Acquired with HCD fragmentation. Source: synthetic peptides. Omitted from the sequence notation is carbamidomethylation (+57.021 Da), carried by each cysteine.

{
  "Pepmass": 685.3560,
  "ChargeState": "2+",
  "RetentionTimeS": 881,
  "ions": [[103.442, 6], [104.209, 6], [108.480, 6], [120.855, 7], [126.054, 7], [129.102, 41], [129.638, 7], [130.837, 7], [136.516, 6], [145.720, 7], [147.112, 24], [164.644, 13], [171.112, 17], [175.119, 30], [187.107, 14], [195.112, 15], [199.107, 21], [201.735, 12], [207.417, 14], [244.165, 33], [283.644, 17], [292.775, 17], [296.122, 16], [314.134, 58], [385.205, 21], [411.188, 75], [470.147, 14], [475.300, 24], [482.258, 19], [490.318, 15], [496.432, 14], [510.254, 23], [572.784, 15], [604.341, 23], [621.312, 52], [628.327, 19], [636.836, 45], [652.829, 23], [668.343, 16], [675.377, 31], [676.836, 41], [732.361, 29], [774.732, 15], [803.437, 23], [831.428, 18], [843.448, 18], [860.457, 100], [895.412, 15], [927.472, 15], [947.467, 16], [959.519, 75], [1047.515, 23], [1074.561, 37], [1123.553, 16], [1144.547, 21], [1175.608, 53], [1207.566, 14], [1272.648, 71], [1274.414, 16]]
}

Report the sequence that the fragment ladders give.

The neutral mass calculated from the precursor m/z 685.3560 and charge 2+ is 1368.697 Da.

Reading from the C-terminal end, the y series starts at water plus a proton (19.018):
y1 147.112: +128.094 = K
y ion 475.300: +328.188 = an unresolved gap
y ion 604.341: +129.041 = E
y ion 675.377: +71.036 = A
y ion 803.437: +128.060 = Q
y ion 860.457: +57.020 = G
y ion 959.519: +99.062 = V
y ion 1074.561: +115.042 = D
y ion 1175.608: +101.047 = T
y ion 1272.648: +97.040 = P
What is left from the last y ion to MH+: 97.06 = P

b ions: N-terminus first, starting mass one proton (1.007):
b2 195.112: +194.105 = a gap consistent with P + P
b4 411.188: +216.076 = a gap, perhaps D + T, or E + S
b5 510.254: +99.066 = V
b ion 895.412: +385.158 = an unresolved gap

These singly charged ions give only part of the sequence: PPTDVGQAE[328.188]K.

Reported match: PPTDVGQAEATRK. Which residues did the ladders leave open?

- ATR: calculated 328.186, observed 328.188
The whole peptide comes to 1368.700 Da, against 1368.697 measured.

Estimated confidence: very strong
Fragment ions:
129.102,y1-H2O
147.112,y1
171.112,int PT-CO
195.112,b2
199.107,int PT
296.122,int PTD-H2O
314.134,int PTD
411.188,b4
475.300,y4
482.258,a5
510.254,b5
604.341,y5
628.327,y12-NH3++
636.836,y12++
675.377,y6
676.836,prec-NH3++
803.437,y7
843.448,y8-NH3
860.457,y8
895.412,b9
959.519,y9
1074.561,y10
1175.608,y11
1272.648,y12